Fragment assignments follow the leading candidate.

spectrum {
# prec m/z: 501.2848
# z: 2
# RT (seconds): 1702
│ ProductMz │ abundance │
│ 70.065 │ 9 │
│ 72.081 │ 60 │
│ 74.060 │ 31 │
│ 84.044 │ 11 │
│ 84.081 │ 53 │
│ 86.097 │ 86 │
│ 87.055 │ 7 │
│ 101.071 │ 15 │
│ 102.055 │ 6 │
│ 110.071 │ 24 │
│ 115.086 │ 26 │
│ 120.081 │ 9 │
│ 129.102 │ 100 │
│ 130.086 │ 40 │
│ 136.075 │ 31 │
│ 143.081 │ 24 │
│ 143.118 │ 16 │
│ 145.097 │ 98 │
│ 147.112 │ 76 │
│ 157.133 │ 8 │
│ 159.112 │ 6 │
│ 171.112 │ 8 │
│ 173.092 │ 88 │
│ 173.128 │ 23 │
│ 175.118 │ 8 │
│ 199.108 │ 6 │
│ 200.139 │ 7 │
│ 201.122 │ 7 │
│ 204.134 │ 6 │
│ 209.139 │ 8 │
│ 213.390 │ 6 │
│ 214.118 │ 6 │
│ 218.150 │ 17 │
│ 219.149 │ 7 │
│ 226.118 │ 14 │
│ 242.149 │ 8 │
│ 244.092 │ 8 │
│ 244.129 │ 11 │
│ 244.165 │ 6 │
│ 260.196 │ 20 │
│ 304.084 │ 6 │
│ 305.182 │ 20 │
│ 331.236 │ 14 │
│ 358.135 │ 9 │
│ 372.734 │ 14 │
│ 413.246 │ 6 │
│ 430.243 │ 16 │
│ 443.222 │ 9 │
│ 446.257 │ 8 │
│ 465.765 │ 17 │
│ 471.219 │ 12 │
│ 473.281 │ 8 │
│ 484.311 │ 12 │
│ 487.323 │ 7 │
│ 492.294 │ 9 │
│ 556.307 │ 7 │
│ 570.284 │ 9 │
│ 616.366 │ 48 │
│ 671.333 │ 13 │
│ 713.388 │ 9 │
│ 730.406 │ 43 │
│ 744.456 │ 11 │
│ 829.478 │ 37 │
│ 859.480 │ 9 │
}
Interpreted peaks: y1+ +K = 147.112, y2+ +A = 218.150, y3+ +L = 331.236, y4+ +D = 446.257, y6+ +GI = 616.366, y7+ +K = 744.456, y7++ = 372.734, y8+ +D = 859.480, y8++ = 430.243, y9++ +A = 465.765, b2+ +AA = 143.081, b5+ +DKG = 443.222, b6+ +I = 556.307, b7+ +D = 671.333, y1-H2O+ = 129.102, y1-NH3+ = 130.086, y2-H2O+ = 200.139, y2-NH3+ = 201.122, a2+ = 115.086, imm(K-NH3) = 84.081, imm(L/I) = 86.097
First choice: AADKGIDLAK (firm)
Intensity explained: 44% | Cleavages seen: 9 of 9 | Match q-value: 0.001 | Peptide ends: one end was not made by the enzyme

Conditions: Material from Maribacter sp. MAR_2009_72 was analysed. Conditions of this sample: strain: MAR_2009_72 (DSM 29384); material: cells; medium: HaHa_100V with 0.3 g/L casamino acids; treatment: galactose; dose: 2 g/L; time: harvest at OD600 0.25. For digestion, trypsin was used. Instrument = Q Exactive HF; fragmentation = HCD.